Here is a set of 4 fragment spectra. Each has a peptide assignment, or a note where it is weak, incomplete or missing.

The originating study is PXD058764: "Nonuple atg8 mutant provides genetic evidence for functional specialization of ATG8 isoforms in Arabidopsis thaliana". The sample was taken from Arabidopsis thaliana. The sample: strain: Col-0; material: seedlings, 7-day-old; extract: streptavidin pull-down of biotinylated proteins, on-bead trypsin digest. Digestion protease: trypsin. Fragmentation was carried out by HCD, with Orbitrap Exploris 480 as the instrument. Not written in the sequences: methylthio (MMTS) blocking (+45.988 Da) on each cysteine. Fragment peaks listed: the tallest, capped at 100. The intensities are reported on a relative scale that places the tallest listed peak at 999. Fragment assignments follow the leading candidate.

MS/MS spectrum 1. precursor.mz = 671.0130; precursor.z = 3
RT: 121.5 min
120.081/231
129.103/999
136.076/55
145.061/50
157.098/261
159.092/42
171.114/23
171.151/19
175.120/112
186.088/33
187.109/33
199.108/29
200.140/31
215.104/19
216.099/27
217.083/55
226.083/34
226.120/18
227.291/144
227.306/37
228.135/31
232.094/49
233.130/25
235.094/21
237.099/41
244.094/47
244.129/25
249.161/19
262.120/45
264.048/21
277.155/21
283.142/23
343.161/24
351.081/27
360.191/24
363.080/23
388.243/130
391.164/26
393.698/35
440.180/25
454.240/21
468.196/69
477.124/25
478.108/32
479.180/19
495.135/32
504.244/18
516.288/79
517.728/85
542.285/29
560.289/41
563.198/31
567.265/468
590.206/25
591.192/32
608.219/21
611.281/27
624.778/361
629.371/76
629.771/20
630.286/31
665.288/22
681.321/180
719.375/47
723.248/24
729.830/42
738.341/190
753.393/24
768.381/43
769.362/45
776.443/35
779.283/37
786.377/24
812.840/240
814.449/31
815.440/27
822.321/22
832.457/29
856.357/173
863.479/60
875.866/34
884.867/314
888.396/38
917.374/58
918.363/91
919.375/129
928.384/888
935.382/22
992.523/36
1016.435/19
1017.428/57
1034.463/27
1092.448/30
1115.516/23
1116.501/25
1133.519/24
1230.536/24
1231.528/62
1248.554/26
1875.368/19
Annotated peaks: no ion series assigned
Match: no confident match

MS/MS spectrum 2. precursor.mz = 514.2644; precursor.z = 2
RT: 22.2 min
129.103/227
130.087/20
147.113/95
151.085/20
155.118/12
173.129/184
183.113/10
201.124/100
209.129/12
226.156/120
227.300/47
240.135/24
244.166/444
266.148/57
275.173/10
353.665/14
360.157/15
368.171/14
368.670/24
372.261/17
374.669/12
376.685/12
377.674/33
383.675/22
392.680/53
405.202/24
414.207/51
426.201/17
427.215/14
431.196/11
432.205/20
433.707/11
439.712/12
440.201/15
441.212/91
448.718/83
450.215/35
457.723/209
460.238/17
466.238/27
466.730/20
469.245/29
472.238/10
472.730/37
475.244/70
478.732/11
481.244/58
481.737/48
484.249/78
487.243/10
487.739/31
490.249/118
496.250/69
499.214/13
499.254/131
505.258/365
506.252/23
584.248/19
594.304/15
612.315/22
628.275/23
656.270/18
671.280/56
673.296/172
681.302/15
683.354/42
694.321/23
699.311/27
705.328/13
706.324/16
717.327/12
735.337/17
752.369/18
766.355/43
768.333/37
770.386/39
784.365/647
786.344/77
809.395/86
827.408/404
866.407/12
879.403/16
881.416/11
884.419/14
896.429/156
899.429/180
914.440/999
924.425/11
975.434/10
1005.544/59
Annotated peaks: no ion series assigned
Match: no peptide assigned

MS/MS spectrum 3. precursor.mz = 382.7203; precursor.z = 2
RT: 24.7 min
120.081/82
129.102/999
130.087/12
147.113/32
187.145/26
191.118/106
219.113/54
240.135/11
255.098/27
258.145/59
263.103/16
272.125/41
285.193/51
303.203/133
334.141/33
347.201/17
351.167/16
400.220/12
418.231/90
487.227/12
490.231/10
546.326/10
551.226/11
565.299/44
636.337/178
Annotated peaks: 120.081 imm F; 129.102 y1-18; 130.087 y1-17; 147.113 y1; 272.125 internal EAA; 400.220 y4-18; 418.231 y4; 565.299 y5; 636.337 y6
Match: KAFEAAK
P(correct): 0.90

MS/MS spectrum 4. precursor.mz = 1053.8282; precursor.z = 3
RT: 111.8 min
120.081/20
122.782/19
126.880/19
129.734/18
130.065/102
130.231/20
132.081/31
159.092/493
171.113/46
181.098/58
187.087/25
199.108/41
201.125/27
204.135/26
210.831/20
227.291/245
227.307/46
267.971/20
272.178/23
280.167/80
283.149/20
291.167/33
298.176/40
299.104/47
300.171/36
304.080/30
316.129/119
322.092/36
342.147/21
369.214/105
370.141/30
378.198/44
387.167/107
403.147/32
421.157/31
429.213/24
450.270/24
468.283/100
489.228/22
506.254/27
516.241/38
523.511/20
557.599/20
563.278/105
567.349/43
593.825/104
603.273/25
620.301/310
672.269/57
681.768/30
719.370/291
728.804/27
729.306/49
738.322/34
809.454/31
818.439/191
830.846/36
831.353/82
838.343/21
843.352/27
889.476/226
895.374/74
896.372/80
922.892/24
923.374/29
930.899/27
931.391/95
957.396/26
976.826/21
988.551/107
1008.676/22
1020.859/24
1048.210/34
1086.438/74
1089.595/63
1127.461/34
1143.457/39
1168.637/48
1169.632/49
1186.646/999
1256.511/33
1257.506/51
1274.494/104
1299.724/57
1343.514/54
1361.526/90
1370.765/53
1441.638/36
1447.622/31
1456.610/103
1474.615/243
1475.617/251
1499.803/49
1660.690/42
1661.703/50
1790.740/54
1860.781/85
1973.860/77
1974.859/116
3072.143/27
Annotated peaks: 159.092 imm W; 171.113 internal LG; 181.098 internal PT-18; 199.108 internal PT; 201.125 internal TV; 204.135 y2; 272.178 internal LW-28; 280.167 internal PTV-18; 291.167 y3; 298.176 internal PTV; 300.171 internal LW; 304.080 b3-18; 316.129 internal WE; 322.092 b3; 369.214 internal PTVA; 378.198 y4; 387.167 internal WEA; 403.147 b4-18; 421.157 b4; 429.213 internal LWE; 468.283 internal PTVAV; 489.228 y5-17; 506.254 y5; 563.278 y6; 567.349 internal PTVAVV; 593.825 y13^2; 603.273 y7-17; 620.301 y7; 672.269 b14-18^2; 719.370 y8; 728.804 b15-18^2; 818.439 y9; 830.846 b16^2; 843.352 b8; 889.476 y10; 895.374 b17^2; 930.899 b18^2; 957.396 b10; 988.551 y11; 1086.438 b11; 1089.595 y12; 1143.457 b12; 1168.637 y13-18; 1169.632 y13-17; 1186.646 y13; 1274.494 b13; 1299.724 y14; 1343.514 b14-18; 1361.526 b14; 1370.765 y15; 1456.610 b15-18; 1474.615 b15; 1475.617 b15 M+1; 1499.803 y16; 1660.690 b16; 1661.703 b16 M+1; 1860.781 b18; 1973.860 b19; 1974.859 b19 M+1
Match: ACTVLGDHGGEGMSLWEALPTVAVVGGQSSGK
P(correct): 0.90